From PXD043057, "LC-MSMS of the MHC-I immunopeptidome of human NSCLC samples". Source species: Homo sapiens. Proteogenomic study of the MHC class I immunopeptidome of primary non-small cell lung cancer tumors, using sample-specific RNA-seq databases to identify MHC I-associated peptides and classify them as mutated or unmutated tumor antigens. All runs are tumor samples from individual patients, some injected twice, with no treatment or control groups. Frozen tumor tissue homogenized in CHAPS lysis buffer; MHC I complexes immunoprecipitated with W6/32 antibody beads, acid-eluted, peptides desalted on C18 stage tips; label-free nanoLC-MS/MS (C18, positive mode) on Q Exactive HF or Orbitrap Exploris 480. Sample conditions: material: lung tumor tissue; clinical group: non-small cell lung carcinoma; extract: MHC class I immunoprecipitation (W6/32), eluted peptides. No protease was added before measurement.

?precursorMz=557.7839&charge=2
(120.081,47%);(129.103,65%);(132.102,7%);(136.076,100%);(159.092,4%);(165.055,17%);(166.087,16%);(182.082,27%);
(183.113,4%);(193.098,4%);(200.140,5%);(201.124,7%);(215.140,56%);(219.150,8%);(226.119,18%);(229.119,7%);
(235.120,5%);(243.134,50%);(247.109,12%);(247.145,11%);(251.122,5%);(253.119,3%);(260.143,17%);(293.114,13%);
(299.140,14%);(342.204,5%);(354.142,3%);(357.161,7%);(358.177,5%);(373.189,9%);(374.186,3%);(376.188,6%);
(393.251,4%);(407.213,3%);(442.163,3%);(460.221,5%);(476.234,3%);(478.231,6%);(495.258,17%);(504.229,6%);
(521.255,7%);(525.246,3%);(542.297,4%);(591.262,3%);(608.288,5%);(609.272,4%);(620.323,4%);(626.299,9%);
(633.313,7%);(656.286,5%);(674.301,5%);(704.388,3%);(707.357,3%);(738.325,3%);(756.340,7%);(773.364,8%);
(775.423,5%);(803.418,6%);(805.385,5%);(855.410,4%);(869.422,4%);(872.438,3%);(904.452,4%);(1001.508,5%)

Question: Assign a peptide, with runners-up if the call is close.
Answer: IEVFMKNSF
Confidence: 0.99

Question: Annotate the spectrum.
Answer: 166.087 y1, 253.119 y2, 495.258 y4, 626.299 y5, 773.364 y6, 872.438 y7, 243.134 b2, 342.204 b3, 478.231 y4-17, 608.288 y5-18, 609.272 y5-17, 756.340 y6-17, 855.410 y7-17, 215.140 a2, 358.177 internal EVF-18, 374.186 internal MKN, 376.188 internal EVF, 407.213 internal FMK, 521.255 internal FMKN, 120.081 imm F